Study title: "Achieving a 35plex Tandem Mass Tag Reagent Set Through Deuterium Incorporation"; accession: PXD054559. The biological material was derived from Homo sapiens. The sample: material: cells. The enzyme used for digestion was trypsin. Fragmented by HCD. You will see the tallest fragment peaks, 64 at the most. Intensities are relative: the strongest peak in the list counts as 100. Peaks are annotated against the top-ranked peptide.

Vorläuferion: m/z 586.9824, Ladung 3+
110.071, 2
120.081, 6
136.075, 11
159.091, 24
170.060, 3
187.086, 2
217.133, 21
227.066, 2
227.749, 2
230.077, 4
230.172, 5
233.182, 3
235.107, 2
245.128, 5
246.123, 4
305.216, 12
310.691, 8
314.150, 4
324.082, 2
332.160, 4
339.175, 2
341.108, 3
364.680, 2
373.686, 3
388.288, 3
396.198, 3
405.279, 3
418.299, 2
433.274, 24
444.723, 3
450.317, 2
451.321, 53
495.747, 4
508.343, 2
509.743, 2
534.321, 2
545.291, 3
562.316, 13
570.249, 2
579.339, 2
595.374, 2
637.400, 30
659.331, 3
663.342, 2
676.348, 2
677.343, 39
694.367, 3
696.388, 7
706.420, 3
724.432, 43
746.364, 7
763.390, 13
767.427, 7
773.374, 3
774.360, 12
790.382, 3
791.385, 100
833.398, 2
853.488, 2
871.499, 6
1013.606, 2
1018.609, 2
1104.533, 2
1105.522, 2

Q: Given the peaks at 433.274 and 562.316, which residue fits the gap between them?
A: A residue mass of 129.043, that of glutamate (E), matches the observed gap of 129.042.

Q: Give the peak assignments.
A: 791.385 b4, 451.321 y1, 724.432 y3, 677.343 b3, 637.400 y2, 433.274 b1, 159.091 imm W, 217.133 int. PF-CO, 562.316 b2, 763.390 a4, 305.216 intact tag, 774.360 b4-NH3, 310.691 y2-NH3^2+, 871.499 y4, 120.081 imm F, 245.128 int. PF, 314.150 int. PFS-H2O, 332.160 int. PFS, 230.077 int. DN, 773.374 b4-H2O, 405.279 a1, 545.291 b2-NH3, 706.420 y3-H2O, 659.331 b3-H2O, 1104.533 b7-H2O, 1105.522 b7-NH3, 853.488 y4-H2O, 235.107 int. FS, 534.321 a2

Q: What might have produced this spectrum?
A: [TMTpro]-QEDNPFSWK[TMTpro]
Confidence: secure
Lower-ranked matches: -

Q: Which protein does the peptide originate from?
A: Solute carrier family 12 member 7 (SLC12A7, Q9Y666), residues 801 to 809.